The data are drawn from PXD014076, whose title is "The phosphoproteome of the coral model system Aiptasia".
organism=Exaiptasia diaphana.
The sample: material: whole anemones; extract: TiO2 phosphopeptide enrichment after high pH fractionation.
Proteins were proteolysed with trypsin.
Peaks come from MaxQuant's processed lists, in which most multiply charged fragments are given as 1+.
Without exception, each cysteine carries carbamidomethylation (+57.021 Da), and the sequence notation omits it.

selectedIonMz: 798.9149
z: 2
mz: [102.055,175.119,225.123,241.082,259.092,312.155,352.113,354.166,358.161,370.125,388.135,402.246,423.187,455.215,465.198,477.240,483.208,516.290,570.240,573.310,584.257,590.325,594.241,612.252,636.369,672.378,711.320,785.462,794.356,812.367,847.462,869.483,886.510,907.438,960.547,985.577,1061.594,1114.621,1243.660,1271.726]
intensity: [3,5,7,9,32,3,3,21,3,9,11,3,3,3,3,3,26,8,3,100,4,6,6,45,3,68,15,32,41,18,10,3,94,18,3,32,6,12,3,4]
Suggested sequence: (-17.03)-QLEEEVTLVGNNLR
Reliability: firm
Other contenders: none
Formula: C68H113N19O25
Precursor error: -0.2 ppm
Explained intensity: 93%
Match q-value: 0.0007
Protein: Tropomyosin (A0A913Y901)
Residues: 150-163
Measured neutral mass: 1595.815 Da
Order taken from the database: Q1-L2, N12-L13
Peak identities:
mz,ion
175.119,y1
402.246,y3
516.290,y4
573.310,y5
672.378,y6
785.462,y7
886.510,y8
985.577,y9
1114.621,y10
1243.660,y11
225.123,b2
354.166,b3
483.208,b4
612.252,b5
711.320,b6
812.367,b7
869.483,y8-NH3
465.198,b4-H2O
594.241,b5-H2O
794.356,b7-H2O
907.438,b8-H2O
455.215,a4
584.257,a5
241.082,internal EE-H2O
259.092,internal EE
358.161,internal EEV
370.125,internal EEE-H2O
388.135,internal EEE
102.055,immonium E